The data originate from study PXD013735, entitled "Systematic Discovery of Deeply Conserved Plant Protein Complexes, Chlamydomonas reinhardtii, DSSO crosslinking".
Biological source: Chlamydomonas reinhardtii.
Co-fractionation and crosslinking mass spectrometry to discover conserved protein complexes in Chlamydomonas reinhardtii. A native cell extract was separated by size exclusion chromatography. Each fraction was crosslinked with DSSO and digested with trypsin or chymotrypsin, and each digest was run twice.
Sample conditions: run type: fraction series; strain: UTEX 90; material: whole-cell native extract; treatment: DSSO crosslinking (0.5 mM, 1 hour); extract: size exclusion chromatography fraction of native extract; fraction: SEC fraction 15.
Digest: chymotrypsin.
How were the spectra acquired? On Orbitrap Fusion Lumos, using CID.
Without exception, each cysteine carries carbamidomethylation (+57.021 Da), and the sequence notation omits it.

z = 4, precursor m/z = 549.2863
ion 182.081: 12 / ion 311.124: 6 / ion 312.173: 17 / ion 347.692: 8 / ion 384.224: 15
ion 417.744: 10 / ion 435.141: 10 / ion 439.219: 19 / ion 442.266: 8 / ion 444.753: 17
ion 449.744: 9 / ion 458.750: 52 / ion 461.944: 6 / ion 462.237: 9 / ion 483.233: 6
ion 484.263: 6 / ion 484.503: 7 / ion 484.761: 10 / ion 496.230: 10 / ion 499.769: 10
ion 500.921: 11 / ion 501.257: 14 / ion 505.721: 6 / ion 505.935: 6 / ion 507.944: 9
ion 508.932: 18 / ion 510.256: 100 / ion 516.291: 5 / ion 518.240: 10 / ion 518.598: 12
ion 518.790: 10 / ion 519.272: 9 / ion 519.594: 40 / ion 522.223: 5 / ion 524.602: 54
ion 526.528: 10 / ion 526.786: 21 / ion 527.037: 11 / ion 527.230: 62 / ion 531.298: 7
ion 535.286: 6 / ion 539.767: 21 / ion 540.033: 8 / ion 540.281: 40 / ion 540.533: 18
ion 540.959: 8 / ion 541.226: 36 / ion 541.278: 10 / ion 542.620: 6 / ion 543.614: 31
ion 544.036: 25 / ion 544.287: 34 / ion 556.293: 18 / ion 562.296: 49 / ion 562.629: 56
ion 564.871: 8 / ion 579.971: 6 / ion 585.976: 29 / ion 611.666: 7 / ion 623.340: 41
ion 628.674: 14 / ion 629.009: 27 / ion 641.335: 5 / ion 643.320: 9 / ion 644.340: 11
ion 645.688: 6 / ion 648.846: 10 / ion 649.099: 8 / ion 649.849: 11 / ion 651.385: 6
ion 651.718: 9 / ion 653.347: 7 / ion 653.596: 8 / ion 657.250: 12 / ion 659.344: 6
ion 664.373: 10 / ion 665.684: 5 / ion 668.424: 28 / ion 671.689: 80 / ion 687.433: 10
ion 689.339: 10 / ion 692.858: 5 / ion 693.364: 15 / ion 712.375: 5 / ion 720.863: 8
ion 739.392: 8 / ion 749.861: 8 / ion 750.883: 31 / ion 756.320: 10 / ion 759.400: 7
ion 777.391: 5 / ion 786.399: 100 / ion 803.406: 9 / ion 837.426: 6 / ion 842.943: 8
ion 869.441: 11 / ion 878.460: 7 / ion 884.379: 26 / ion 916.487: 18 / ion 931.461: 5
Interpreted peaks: 182.08: y1 +Y | 311.12: y2 +E | 439.22: y3 +K | 510.26: y4 +A | 623.34: y5 +L | 312.17: y5²⁺ | 347.69: y6²⁺ +A | 649.85: b13²⁺ | 693.36: b14²⁺ +S | 750.88: b15²⁺ +D | 500.92: b15³⁺ | 786.40: b16²⁺ +A | 524.60: b16³⁺ | 842.94: b17²⁺ +L | 562.30: b17³⁺ | 878.46: b18²⁺ +A | 585.98: b18³⁺ | 628.67: b19³⁺ +K | 671.69: b20³⁺ +E | 641.34: b13-NH3²⁺ | 777.39: b16-H2O²⁺ | 442.27: internal VDVK | 501.26: b15³⁺ 13C | 562.63: b17³⁺ 13C | 629.01: b19³⁺ 13C
Rank 1: LVDVKKGAADEATSDALAKEY (confidence 0.90)
PTMs: none
Molecular formula: C95H156N24O35
Monoisotopic mass: 2193.1165 Da
Error: -0.2 ppm
Source protein: Uncharacterized protein (CHLRE_13g581600v5, A8HTX7)
Protein's organism: Chlamydomonas reinhardtii
Observed mass: 2193.116 Da
Order not fixed by the main ion series: L1-T13